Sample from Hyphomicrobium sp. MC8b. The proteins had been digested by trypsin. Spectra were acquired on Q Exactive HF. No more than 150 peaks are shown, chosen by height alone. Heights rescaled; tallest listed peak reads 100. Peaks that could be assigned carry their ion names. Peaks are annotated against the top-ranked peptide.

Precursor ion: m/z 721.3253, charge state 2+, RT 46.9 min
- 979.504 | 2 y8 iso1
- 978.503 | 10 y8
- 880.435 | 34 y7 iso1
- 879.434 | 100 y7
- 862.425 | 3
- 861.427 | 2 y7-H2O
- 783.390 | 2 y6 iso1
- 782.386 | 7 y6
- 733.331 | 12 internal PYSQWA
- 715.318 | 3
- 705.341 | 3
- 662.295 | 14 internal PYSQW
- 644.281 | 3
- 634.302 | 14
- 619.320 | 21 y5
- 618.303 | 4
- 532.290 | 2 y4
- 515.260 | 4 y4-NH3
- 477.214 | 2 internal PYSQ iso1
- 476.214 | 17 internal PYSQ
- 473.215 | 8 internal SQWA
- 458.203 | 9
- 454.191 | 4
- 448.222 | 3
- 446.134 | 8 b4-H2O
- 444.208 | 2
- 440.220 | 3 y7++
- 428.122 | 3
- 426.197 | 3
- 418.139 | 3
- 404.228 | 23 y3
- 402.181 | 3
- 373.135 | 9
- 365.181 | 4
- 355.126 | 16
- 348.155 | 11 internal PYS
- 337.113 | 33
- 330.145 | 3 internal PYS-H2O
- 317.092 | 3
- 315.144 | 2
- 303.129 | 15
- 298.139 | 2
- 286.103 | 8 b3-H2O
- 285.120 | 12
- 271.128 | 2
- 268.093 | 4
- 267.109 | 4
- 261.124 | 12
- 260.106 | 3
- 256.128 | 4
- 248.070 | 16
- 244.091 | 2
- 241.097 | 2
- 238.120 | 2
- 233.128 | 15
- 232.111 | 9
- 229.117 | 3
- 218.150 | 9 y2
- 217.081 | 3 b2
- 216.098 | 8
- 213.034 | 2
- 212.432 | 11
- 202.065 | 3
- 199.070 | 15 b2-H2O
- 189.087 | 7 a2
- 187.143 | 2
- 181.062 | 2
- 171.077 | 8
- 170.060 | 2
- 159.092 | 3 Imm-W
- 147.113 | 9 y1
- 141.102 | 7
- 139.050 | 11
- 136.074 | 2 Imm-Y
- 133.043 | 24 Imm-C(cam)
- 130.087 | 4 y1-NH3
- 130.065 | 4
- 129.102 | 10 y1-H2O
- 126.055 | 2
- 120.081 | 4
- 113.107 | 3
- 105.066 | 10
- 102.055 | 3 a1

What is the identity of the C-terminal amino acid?
That is lysine (K).

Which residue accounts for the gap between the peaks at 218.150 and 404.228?
That is a gap of 186.078, so it matches tryptophan (W) (residue mass 186.079).

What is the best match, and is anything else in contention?
ESSC[Carbamidomethyl]VPYSQWAK (confidence 0.99)